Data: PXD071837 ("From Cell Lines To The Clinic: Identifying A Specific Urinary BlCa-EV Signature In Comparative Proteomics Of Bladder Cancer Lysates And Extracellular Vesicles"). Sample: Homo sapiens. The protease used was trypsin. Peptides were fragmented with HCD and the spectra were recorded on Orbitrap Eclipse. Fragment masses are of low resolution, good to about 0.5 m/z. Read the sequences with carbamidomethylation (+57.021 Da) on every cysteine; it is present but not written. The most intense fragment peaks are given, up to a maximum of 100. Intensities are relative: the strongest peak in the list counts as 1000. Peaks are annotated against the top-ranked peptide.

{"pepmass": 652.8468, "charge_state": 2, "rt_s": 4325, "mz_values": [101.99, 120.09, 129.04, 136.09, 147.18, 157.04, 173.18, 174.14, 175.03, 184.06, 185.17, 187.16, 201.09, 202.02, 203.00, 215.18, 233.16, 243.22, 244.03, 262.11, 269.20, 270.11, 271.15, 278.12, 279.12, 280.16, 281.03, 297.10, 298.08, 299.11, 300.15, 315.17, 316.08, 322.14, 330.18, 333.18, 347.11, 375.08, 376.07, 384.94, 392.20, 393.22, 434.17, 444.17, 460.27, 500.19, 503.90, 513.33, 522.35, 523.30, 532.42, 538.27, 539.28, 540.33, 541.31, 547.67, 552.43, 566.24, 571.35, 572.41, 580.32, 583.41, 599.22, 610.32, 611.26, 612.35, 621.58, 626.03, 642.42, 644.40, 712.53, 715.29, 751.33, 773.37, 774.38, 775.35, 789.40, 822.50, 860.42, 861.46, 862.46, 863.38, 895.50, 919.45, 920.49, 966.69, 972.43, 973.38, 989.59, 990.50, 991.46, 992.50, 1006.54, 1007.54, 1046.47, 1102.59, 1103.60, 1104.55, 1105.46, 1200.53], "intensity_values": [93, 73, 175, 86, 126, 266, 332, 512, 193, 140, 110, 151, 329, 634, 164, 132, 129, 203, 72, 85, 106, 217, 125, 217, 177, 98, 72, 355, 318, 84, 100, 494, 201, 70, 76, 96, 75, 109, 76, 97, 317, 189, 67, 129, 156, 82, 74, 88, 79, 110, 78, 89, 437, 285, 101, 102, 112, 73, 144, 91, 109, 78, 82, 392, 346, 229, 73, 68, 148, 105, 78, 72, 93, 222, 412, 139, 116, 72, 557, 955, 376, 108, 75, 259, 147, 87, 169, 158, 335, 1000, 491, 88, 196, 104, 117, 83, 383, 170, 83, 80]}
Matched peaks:
- y(1), 147.18
- y(3), 315.17
- y(4), 444.17
- y(6)++, 330.18
- y(8), 919.45
- y(8)++, 460.27
- y(9), 1006.54
- y(9)++, 503.90
- y(10), 1103.60
- y(10)++, 552.43
- b(2), 202.02
- b(3), 299.11
- b(8), 861.46
- b(9), 990.50
- y(1)-H2O, 129.04
- y(3)-H2O, 297.10
- y(7)-NH3, 789.40
- b(2)-H2O, 184.06
- b(7)-H2O, 715.29
- b(9)-H2O, 972.43
- a(2), 174.14
- Imm-F, 120.09
- b(8) isotope, 862.46
- y(8) isotope, 920.49
- b(9) isotope, 991.46
- y(9) isotope, 1007.54
- y(10) isotope, 1104.55
Plausible peptides: {"NSPSLFSKEAPK": 0.70, "none of these": 0.30}
Neutral mass: 1303.679 Da